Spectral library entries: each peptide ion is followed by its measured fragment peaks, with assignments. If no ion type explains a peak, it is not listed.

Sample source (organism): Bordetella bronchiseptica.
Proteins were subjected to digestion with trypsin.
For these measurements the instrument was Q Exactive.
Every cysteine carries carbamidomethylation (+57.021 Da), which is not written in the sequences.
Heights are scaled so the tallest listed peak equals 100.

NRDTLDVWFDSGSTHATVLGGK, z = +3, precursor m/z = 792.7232
110.072:24 (H immonium)
120.081:50 (F immonium)
129.103:23 (y(1)-H2O)
130.086:12 (y(1)-NH3)
147.113:13 (y(1))
159.092:100 (W immonium)
186.124:5 (y(2)-H2O)
204.134:14 (y(2))
209.103:4 (int HA)
261.156:29 (y(3))
263.103:4 (int FD)
374.240:16 (y(4))
391.730:5 (y(8)++)
473.310:4 (y(5))
487.223:4 (b(4))
500.746:4 (b(8)++)
557.796:7 (y(12)++)
574.356:11 (y(6))
600.311:4 (b(5))
645.394:15 (y(7))
688.845:4 (y(14)++)
715.337:73 (b(6))
782.458:7 (y(8))
814.406:59 (b(7))
970.538:4 (y(10))
972.491:7 (a(8))
1000.485:23 (b(8))
1027.554:8 (y(11))
1114.583:9 (y(12))
1229.611:13 (y(13))
1262.581:8 (b(10))
1376.681:9 (y(14))
Reliability: 99%

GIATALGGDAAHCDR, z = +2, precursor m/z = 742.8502
110.072:21 (H immonium)
143.118:60 (a(2))
145.097:15 (int AT-CO)
171.113:50 (b(2))
173.092:24 (int AT)
175.119:50 (y(1))
226.118:29 (int ATA-H2O)
242.149:33 (b(3))
244.128:15 (int ATA)
325.186:21 (b(4)-H2O)
343.197:15 (b(4))
396.223:24 (b(5)-H2O)
414.235:15 (b(5))
587.237:10 (y(4))
658.273:11 (y(5))
729.310:37 (y(6))
901.364:19 (y(8))
958.379:100 (y(9))
1071.459:47 (y(10))
1142.502:23 (y(11))
1243.553:15 (y(12))
Reliability: 99%

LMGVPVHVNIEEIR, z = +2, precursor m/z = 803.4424
104.053:6 (M immonium)
110.072:41 (H immonium)
129.102:42 (int GV-CO)
157.097:7 (int GV)
169.133:41 (int VP-CO)
175.119:30 (y(1))
189.069:7 (int MG)
197.128:9 (int VP)
209.140:6 (int VH-CO)
217.137:44 (a(2))
237.134:15 (int VH)
245.132:51 (b(2))
288.203:25 (y(2))
302.153:84 (b(3))
334.186:15 (int PVH)
373.227:24 (a(4))
401.220:7 (b(4))
417.245:7 (y(3))
505.275:19 (y(8)++)
546.289:8 (y(4))
603.338:22 (y(10)++)
773.414:26 (y(6))
872.484:30 (y(7))
1009.541:26 (y(8))
1108.615:10 (y(9))
1205.664:100 (y(10))
Reliability: 99%

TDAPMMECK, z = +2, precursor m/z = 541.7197
104.053:6 (M immonium)
129.102:16 (y(1)-H2O)
130.087:6 (y(1)-NH3)
141.102:6 (int AP-CO)
147.113:11 (y(1))
169.097:4 (int AP)
189.087:41 (a(2))
201.106:14 (int PM-CO)
217.082:100 (b(2))
229.101:17 (int PM)
270.109:4 (b(3)-H2O)
288.119:7 (b(3))
289.134:4 (y(2)-H2O)
290.118:4 (y(2)-NH3)
307.144:38 (y(2))
360.141:7 (int PMM)
398.164:10 (y(6)++)
418.176:12 (y(3)-H2O)
421.122:5 (int MEC)
436.186:10 (y(3))
489.186:9 (int PMME)
567.227:24 (y(4))
698.268:22 (y(5))
795.321:34 (y(6))
866.358:10 (y(7))
Reliability: 99%